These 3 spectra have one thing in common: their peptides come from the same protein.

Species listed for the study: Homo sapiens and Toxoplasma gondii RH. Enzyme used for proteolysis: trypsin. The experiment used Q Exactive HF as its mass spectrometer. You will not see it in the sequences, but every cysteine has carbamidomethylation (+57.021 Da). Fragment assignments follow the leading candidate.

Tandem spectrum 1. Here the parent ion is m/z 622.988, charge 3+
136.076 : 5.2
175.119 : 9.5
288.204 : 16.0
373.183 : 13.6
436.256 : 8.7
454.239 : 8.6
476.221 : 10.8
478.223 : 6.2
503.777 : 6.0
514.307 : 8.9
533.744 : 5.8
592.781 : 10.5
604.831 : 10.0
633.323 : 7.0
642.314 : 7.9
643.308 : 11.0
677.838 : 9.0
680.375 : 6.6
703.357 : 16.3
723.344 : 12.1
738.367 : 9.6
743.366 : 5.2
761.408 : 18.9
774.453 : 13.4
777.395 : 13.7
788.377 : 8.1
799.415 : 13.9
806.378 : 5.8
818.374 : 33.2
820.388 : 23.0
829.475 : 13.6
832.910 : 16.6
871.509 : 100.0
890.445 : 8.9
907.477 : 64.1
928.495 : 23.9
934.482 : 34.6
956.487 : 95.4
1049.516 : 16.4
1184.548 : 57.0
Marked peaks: y1 at 175.119, y3 at 476.221, y7²⁺ at 478.223, y8-NH3²⁺ at 533.744, y9²⁺ at 592.781, y10²⁺ at 642.314, y11²⁺ at 677.838, y5 at 703.357, y6 at 818.374, y14-H2O²⁺ at 832.910, y9 at 1184.548
Matches:
1. ALQSLAVTQHDQVWDR (high)

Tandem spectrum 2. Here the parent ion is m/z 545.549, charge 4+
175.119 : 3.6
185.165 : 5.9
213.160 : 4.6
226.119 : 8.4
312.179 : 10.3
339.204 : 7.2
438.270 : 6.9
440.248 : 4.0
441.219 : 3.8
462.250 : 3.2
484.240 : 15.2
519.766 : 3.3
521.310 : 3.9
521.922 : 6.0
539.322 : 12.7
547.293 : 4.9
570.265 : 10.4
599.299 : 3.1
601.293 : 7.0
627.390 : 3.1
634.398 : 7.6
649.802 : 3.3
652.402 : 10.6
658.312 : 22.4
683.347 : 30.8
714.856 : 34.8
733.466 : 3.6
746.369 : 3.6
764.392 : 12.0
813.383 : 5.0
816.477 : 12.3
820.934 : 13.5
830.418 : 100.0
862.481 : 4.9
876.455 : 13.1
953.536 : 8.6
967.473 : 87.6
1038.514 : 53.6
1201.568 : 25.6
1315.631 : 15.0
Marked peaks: y1 at 175.119, a2 at 185.165, b2 at 213.160, internal-PQ at 226.119, y2 at 312.179, internal-PQL at 339.204, internal-PQLV at 438.270, internal-ITPQ at 440.248, y3 at 441.219, y7²⁺ at 484.240, y8²⁺ at 519.766, b5-H2O at 521.310, b5 at 539.322, y4 at 570.265, y9²⁺ at 601.293, b6-H2O at 634.398, y10-NH3²⁺ at 649.802, b6 at 652.402, y10²⁺ at 658.312, y5 at 683.347, y11²⁺ at 714.856, b7-H2O at 733.466, y12²⁺ at 764.392, y6-NH3 at 813.383, y13²⁺ at 820.934, y6 at 830.418, y14-NH3²⁺ at 876.455, y7 at 967.473, y8 at 1038.514, y9 at 1201.568, y10 at 1315.631
Matches:
1. VITPQLVINYAHFLEEHR (high)

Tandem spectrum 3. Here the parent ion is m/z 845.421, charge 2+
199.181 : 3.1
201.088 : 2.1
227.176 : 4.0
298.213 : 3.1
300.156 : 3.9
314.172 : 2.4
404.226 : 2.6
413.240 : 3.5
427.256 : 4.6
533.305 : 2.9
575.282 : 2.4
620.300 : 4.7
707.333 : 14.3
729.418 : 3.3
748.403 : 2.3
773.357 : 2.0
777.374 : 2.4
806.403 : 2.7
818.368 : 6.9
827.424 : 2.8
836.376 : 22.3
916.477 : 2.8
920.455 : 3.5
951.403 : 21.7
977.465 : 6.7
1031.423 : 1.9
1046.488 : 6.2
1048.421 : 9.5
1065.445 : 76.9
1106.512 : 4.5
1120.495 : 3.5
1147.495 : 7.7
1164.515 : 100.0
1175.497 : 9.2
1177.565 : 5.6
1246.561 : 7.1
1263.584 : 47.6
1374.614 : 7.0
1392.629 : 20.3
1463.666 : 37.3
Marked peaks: a2 at 199.181, internal-AE at 201.088, b2 at 227.176, b3 at 298.213, internal-AEV at 300.156, internal-LAE at 314.172, y3 at 404.226, internal-LAEV at 413.240, b4 at 427.256, y5 at 620.300, y6 at 707.333, y7-H2O at 818.368, y7 at 836.376, y8 at 951.403, y9-NH3 at 1048.421, y9 at 1065.445, y10-NH3 at 1147.495, y10 at 1164.515, y11-NH3 at 1246.561, y11 at 1263.584, y12-H2O at 1374.614, y12 at 1392.629, y13 at 1463.666
Matches:
1. LLAEVVNDESSETQR (high)

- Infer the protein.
  XPA binding protein 2 family protein (BN1205_106640, B6KR44, Toxoplasma gondii).

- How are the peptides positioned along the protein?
  ALQSLAVTQHDQVWDR (161-176), LLAEVVNDESSETQR (226-240), VITPQLVINYAHFLEEHR (559-576).

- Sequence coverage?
  5% of the protein: 49 of 966 residues.